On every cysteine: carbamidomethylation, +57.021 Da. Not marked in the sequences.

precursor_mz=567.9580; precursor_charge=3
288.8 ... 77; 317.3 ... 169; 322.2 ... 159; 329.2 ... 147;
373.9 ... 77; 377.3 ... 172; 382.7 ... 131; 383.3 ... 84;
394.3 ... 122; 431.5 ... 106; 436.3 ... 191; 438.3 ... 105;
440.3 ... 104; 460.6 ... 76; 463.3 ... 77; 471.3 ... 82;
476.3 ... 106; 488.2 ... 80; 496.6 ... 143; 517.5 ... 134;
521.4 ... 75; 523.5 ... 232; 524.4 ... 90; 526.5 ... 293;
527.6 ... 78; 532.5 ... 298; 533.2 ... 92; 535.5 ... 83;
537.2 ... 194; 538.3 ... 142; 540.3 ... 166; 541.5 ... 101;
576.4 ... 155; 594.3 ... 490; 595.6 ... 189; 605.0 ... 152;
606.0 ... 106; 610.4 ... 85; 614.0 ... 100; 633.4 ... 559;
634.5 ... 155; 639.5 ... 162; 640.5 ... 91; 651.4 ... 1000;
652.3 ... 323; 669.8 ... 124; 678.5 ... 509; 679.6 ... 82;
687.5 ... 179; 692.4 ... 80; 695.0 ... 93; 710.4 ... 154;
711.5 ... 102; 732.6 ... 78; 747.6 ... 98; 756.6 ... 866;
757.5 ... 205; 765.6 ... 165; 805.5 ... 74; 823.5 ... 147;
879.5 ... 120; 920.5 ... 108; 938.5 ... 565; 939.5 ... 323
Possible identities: {"ATGVFYALDLGGTNFR": "secure, 99%"}
Mods: none; Elemental formula: C78H116N20O23; Theoretical neutral mass: 1700.8522 Da; Error: -0.0 ppm; Cleavages seen: 11 of 15; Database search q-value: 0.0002; Measured neutral mass: 1700.852 Da; Order taken from the database: A1-T2, G3-V4, G12-T13, F15-R16
Fragment matches: 322.2: y2, 436.3: y3, 594.3: y5, 651.4: y6, 382.7: y7 2+, 879.5: y8, 440.3: y8 2+, 532.5: y10 2+, 614.0: y11 2+, 687.5: y12 2+, 765.6: y14 2+, 329.2: b4, 476.3: b5, 710.4: b7, 823.5: b8, 938.5: b9, 526.5: b10 2+, 678.5: y12-H2O 2+, 756.6: y14-H2O 2+, 692.4: b7-H2O, 805.5: b8-H2O, 920.5: b9-H2O, 517.5: b10-H2O 2+, 633.4: y6-H2O or b13 2+, 652.3: y6 M+1, 939.5: b9 M+1

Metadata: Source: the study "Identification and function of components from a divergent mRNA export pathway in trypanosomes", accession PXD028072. Source species: Trypanosoma cruzi Dm28c. Recorded for this sample: strain: Dm28c; genotype: wild type. Enzymatic digestion was performed using trypsin. Instrument of acquisition: LTQ Orbitrap XL ETD. Fragment masses are of low resolution, good to about 0.5 m/z.